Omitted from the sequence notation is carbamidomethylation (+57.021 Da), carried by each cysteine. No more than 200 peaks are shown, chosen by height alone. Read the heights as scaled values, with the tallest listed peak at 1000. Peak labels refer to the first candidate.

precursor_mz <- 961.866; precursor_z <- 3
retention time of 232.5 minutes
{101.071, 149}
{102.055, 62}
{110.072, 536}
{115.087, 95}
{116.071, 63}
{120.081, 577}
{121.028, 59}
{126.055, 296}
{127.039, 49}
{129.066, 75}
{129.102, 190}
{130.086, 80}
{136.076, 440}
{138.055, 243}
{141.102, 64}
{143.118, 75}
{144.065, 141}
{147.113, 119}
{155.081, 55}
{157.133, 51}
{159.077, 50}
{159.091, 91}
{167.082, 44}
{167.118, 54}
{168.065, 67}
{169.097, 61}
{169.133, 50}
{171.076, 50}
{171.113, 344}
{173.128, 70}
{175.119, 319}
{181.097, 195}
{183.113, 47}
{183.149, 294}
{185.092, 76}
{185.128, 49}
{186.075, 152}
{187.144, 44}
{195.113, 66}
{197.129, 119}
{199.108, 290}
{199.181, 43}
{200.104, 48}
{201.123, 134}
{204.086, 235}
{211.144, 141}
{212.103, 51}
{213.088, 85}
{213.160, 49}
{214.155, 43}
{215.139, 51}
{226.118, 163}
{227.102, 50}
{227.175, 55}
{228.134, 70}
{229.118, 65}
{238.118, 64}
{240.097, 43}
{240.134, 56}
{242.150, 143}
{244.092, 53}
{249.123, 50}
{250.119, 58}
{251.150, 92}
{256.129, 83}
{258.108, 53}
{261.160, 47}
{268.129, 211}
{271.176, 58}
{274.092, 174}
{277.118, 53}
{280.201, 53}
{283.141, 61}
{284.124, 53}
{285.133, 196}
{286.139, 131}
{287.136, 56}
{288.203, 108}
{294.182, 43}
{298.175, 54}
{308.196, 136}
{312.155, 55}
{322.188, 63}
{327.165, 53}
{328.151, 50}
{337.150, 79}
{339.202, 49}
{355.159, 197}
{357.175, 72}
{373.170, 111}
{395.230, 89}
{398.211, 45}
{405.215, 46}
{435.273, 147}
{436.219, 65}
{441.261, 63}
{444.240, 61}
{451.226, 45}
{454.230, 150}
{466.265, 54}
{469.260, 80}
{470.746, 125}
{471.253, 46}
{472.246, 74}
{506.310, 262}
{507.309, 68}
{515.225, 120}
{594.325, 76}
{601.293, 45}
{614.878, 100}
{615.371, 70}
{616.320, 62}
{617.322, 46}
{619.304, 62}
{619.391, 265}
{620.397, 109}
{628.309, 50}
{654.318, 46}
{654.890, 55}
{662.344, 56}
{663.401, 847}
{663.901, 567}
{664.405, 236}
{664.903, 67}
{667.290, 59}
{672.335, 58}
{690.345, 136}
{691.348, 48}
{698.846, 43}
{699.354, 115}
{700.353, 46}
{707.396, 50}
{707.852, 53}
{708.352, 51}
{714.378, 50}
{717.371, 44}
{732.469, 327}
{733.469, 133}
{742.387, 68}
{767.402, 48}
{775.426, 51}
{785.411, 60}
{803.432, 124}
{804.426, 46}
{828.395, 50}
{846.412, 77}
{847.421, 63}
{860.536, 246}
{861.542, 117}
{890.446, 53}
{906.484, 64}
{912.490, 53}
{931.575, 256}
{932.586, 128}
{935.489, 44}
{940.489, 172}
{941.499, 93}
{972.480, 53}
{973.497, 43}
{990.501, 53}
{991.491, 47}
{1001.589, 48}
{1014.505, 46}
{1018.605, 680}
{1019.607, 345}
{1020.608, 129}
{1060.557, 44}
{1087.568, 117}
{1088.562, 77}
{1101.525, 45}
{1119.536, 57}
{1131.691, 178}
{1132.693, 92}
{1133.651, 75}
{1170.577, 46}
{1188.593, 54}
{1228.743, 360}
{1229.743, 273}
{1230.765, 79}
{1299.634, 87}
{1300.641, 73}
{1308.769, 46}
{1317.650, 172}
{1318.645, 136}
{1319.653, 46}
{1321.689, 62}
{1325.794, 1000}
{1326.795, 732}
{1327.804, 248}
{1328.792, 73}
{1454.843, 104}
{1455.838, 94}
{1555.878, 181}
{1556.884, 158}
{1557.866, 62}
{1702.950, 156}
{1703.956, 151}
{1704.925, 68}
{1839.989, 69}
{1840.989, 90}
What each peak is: 101.071 [a2] | 102.055 [imm(E)] | 110.072 [imm(H)] | 120.081 [imm(F)] | 129.066 [b2] | 143.118 [int(GI-CO)] | 157.133 [int(AL-CO)] | 159.077 [int(SA)] | 167.118 [int(PP-CO)] | 171.113 [int(GI)] | 173.128 [int(IS-CO)] | 175.119 [y1] | 181.097 [int(PT-H2O)] | 183.113 [int(IS-H2O)] | 183.149 [int(IP-CO)] | 185.128 [int(AL)] | 195.113 [int(PP)] | 199.108 [int(PT)] | 199.181 [int(LL-CO)] | 200.104 [int(AQ)] | 201.123 [int(IS)] | 211.144 [int(IP)] | 214.155 [a3] | 227.102 [int(EP)] | 227.175 [int(LL)] | 242.150 [b3] | 249.123 [int(FT)] | 251.150 [int(LH)] | 261.160 [int(FL)] | 268.129 [int(PTS-H2O)] | 271.176 [y2-NH3] | 285.133 [int(HF)] | 286.139 [int(PTS)] | 287.136 [int(SAQ)] | 288.203 [y2] | 298.175 [int(PIS)] | 308.196 [int(PPI)] | 322.188 [int(ALH)] | 328.151 [int(TEP)] | 339.202 [b4] | 373.170 [int(PTSS)] | 395.230 [int(PPIS)] | 405.215 [int(SVFA)] | 435.273 [y3] | 466.265 [int(PPISA)] | 506.310 [y4] | 507.309 [y4+i] | 515.225 [int(HFTE)] | 594.325 [int(PPISAQ)] | 614.878 [y11^2] | 619.391 [y5] | 620.397 [y5+i] | 654.890 [y12-NH3^2] | 663.401 [y12^2] | 663.901 [y12^2+i] | 664.405 [y12^2+2i] | 664.903 [y12^2+3i] | 732.469 [y6] | 733.469 [y6+i] | 860.536 [y7] | 861.542 [y7+i] | 931.575 [y8] | 932.586 [y8+i] | 1001.589 [y9-NH3] | 1018.605 [y9] | 1019.607 [y9+i] | 1020.608 [y9+2i] | 1131.691 [y10] | 1132.693 [y10+i] | 1228.743 [y11] | 1229.743 [y11+i] | 1308.769 [y12-NH3] | 1325.794 [y12] | 1326.795 [y12+i] | 1327.804 [y12+2i] | 1454.843 [y13] | 1455.838 [y13+i] | 1555.878 [y14] | 1556.884 [y14+i] | 1702.950 [y15] | 1703.956 [y15+i] | 1839.989 [y16] | 1840.989 [y16+i]
Proposed sequence: AGIPTSSVFALHFTEPPISAQLLAFLR, 0.99
Formula: C136H211N33O36
Calculated monoisotopic mass: 2882.5695 Da
Matched intensity: 61%
Backbone bonds with an ion: 19 of 26
Source protein: Actin-histidine N-methyltransferase (SETD3, Q86TU7)
Taxon: Homo sapiens
Order taken from the database: A1-G2, T5-L11

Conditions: Species of origin: Homo sapiens. Digestion of the proteins employed trypsin. Fragmentation = HCD.